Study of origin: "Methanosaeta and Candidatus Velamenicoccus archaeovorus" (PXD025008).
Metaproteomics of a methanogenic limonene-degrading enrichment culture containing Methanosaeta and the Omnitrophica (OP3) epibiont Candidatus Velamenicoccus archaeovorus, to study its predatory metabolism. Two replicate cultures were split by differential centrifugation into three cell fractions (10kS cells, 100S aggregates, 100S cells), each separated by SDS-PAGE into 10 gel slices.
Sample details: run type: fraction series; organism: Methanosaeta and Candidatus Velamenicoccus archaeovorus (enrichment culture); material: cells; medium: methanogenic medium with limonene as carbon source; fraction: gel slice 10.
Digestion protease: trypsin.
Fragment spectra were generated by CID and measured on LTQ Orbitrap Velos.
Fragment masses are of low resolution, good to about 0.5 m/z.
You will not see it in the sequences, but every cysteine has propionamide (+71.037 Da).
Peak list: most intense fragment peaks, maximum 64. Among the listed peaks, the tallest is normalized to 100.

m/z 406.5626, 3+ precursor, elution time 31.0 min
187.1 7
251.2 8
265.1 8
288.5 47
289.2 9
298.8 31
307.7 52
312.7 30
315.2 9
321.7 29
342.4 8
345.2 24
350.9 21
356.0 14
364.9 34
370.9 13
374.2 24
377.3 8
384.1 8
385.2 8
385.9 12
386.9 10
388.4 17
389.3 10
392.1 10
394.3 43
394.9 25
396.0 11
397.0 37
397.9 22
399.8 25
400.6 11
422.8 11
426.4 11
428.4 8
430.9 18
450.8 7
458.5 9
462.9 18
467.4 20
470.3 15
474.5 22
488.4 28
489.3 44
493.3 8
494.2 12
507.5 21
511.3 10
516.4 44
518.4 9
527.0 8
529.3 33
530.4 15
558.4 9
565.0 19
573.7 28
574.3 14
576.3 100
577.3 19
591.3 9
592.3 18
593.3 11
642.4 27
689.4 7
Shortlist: {"ADKITLSDLNK": "99%"}
Calculated mass: 1216.6663 Da
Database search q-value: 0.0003
Neutral mass: 1216.666 Da
Residues whose order the peaks leave open: A1-D2, L9-K11
Assigned peaks:
187.1: b2+
265.1: b5++
288.5: y5++
312.7: b6-H2O++
315.2: b3+
321.7: b6++
374.2: y3+
422.8: b8++
428.4: b4+
489.3: y4+
511.3: b5-H2O+
516.4: y9++
529.3: b5+
530.4: b5+ isotope
576.3: y5+
577.3: y5+ isotope
642.4: b6+
689.4: y6+